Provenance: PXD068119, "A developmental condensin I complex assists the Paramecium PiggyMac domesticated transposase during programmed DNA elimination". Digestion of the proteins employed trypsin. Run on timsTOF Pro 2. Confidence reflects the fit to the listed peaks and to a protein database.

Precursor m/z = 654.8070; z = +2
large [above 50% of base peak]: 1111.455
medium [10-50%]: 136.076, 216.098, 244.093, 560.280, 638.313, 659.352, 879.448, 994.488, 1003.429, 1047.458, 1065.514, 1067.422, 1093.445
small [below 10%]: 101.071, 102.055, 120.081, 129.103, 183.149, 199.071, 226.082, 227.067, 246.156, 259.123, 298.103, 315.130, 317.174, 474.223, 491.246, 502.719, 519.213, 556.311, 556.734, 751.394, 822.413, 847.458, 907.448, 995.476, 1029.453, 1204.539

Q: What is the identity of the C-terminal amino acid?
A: The residue is lysine (K).

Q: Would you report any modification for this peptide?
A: No reportable modification.

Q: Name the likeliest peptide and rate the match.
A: NEADGAIFNTEK
Reliability: firm, 99%

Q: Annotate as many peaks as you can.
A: {"1065.51": "y10+", "244.09": "b2+", "216.10": "a2+", "638.31": "y5+", "994.49": "y9+", "879.45": "y8+", "751.39": "y6+", "315.13": "b3+", "226.08": "b2-H2O+", "491.25": "y4+", "102.06": "imm E", "129.10": "y1-H2O+", "298.10": "b3-NH3+", "227.07": "b2-NH3+", "120.08": "imm F", "474.22": "y4-NH3+"}

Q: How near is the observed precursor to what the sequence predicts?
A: The calculated m/z is 654.8070, so the error is +0.1 ppm.

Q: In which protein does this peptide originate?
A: Uncharacterized protein (GSPATT00026329001, A0EFB5), residues 559 to 570; number of other genes with the same peptide: 3.

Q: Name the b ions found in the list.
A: b2 and b3.